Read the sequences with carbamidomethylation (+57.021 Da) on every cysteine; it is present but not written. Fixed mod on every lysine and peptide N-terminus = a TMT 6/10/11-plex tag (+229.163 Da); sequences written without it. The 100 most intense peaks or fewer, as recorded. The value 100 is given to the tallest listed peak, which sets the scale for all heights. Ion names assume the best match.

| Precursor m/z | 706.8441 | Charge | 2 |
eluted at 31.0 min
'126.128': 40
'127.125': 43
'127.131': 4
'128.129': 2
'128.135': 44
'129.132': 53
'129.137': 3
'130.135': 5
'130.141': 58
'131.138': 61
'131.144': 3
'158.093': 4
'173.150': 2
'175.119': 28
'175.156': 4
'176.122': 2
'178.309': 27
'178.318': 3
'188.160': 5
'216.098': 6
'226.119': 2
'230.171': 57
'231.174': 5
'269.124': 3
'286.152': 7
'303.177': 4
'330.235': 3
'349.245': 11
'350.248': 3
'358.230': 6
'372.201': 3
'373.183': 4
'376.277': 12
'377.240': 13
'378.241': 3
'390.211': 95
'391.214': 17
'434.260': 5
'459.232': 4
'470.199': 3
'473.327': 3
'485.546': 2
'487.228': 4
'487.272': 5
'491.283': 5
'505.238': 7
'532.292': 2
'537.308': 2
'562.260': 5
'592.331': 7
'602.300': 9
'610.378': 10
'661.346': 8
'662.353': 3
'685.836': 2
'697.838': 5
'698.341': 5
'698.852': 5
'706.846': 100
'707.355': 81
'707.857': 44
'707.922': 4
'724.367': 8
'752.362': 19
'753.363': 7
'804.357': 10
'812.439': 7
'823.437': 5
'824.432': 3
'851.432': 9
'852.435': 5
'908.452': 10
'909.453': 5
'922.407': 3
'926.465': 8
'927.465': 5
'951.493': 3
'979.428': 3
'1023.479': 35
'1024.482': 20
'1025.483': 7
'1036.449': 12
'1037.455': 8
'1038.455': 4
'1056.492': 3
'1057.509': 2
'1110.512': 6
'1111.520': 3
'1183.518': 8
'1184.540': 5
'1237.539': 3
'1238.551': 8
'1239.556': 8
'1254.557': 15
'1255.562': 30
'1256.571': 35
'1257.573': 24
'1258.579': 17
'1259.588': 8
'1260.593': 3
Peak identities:
y1	175.12
y4	505.24
y5	562.26
y8	922.41
y9	979.43
y10	1036.45
b1	377.24
b2	434.26
b3	491.28
b4	592.33
b5	752.36
b6	851.43
b7	908.45
y1-NH3	158.09
y2-H2O	286.15
y3-H2O	373.18
y4-H2O	487.23
a1	349.25
a5	724.37
a6	823.44
parent-H2O²⁺	697.84
parent²⁺	706.85
int(GGT)	216.10
intact tag	230.17
tag reporter	126.13
tag reporter	127.13
tag reporter	127.13
tag reporter	128.13
tag reporter	128.14
tag reporter	129.13
tag reporter	129.14
tag reporter	130.14
tag reporter	130.14
tag reporter	131.14
tag reporter	131.14
y1 iso1	176.12
intact tag iso1	231.17
a1 iso1	350.25
b1 iso1	378.24
parent-H2O²⁺ iso1	698.34
b5 iso1	753.36
b6 iso1	852.44
b7 iso1	909.45
y10 iso1	1037.46
Best candidate: FGGTCVGNSER
Probability correct: 0.99
Calculated monoisotopic mass: 1411.6717 Da
Error: +1.4 ppm
Matched intensity: 52%
Cleavages seen: 8 of 10
Observed mass: 1411.674 Da
Residues the ladder does not order: N8-E10
Apparently also in the isolation window: QEDSDSFK/2 at m/z 707.37, with y1 376.28, b2 487.27, b3 602.30, y3 610.38, b5 804.36, y5 812.44, y6 927.47, b7 1038.46

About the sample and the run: The sample under study is from Arabidopsis thaliana. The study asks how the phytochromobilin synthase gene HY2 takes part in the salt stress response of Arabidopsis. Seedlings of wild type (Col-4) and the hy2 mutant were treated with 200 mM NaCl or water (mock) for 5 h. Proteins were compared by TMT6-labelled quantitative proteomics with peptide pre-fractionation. Conditions of this sample: strain: Col-4; material: seedlings; genotype: wild type; medium: half-strength Murashige and Skoog, 1% sucrose, agar; fraction: 5. Digestion enzyme: trypsin. Recorded with HCD fragmentation (instrument: Orbitrap Fusion Lumos).